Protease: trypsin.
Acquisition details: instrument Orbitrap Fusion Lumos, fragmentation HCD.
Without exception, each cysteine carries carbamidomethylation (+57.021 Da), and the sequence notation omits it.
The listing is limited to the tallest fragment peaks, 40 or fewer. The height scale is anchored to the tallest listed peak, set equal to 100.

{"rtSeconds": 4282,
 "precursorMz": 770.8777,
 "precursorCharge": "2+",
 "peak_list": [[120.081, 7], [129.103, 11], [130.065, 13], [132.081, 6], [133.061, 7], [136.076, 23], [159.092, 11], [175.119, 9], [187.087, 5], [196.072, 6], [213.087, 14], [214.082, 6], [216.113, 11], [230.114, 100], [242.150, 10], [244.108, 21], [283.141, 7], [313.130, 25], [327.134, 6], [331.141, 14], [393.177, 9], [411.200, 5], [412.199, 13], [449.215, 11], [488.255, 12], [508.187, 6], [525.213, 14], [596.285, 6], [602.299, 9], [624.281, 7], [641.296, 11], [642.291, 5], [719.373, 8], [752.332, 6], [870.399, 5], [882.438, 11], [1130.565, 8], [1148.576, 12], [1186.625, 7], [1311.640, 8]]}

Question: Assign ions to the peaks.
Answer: 133.061: y1; 230.114: y2; 393.177: y3; 870.399: y7; 244.108: b2; 331.141: b3; 1148.576: b10; 1311.640: b11; 213.087: y2-NH3; 313.130: b3-H2O; 412.199: b4-H2O; 1130.565: b10-H2O; 216.113: a2; 242.150: int LQ; 327.134: int YY; 136.076: imm(Y); 159.092: imm(W)

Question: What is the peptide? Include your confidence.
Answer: GWSVLQADKYYPN 99%